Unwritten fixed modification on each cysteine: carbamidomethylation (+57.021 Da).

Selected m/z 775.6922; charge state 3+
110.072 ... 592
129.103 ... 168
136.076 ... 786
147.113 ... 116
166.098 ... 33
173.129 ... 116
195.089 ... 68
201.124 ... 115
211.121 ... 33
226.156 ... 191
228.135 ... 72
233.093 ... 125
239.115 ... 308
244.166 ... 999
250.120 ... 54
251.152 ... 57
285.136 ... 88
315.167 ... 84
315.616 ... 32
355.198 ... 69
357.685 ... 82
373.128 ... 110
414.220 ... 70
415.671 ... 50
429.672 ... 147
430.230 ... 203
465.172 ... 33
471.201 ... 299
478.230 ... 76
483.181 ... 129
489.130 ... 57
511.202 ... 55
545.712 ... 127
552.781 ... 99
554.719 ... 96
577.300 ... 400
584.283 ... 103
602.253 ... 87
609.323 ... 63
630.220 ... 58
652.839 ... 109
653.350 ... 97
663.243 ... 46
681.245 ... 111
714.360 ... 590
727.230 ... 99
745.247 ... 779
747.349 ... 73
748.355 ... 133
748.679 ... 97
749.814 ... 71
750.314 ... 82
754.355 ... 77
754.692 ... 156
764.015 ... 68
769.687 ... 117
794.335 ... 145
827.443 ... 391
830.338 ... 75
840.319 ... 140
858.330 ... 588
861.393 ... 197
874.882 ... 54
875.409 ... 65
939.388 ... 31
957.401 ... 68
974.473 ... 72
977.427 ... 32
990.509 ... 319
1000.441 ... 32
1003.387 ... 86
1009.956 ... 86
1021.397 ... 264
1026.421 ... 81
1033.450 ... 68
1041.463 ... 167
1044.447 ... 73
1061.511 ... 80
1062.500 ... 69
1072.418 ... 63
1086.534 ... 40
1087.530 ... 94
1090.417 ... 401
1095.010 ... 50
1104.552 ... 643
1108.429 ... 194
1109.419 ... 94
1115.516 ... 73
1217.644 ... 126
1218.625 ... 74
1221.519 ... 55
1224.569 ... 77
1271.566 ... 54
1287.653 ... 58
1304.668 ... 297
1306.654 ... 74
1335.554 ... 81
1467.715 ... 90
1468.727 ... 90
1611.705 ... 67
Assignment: HTEDM[Oxidation]DLYSINYLHFGEPK [99%]
Mass error: +5.5 ppm | Matched intensity: 84% | Bond coverage: 15 of 18 | Residues whose order the peaks leave open: H1-T2, E3-D4, G16-E17
Peak identities: y2 at 244.166, imm. Y at 136.076, b6 at 745.247, y9 at 1104.552, imm. H at 110.072, y6 at 714.360, b7 at 858.330, b9-18 at 1090.417, y5 at 577.300, y7 at 827.443, y8 at 990.509, b2 at 239.115, int. HFGE at 471.201, y11 at 1304.668, b8 at 1021.397, y4 at 430.230, b9 at 1108.429, y2-18 at 226.156, y1-18 at 129.103, b17(2+) at 1041.463, prec-64(3+)+i at 754.692, b7(2+) at 429.672, b7-64 at 794.335, b7-18 at 840.319, b4 at 483.181, b9-18(2+) at 545.712, y10 at 1217.644, b4-18(2+) at 233.093, prec-18(3+) at 769.687, int. SI-28 at 173.129, y1 at 147.113, int. SI at 201.124, b6-64 at 681.245, b6(2+) at 373.128, y11(2+) at 652.839, b6-18 at 727.230, y9(2+) at 552.781, b9(2+) at 554.719, y9-17 at 1087.530, int. HF at 285.136, b10-18(2+) at 602.253, b8-18 at 1003.387, int. SIN at 315.167, y6(2+) at 357.685, b12(2+)+i at 750.314, b11 at 1335.554, prec-64(3+) at 754.355, int. YSIN at 478.230, a7 at 830.338, int. IN at 228.135, b12(2+) at 749.814, y7(2+) at 414.220, y3-18 at 355.198, b8-64 at 957.401, b13 at 1611.705, y10(2+) at 609.323, y11-17 at 1287.653, b5 at 630.220, int. LH at 251.152, b10 at 1221.519, b8(2+) at 511.202, b14(2+) at 874.882, b11-64 at 1271.566, y9-18 at 1086.534, b4-18 at 465.172, a2 at 211.121, b5(2+) at 315.616

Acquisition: Sample species: Homo sapiens. The spectra were recorded with HCD fragmentation.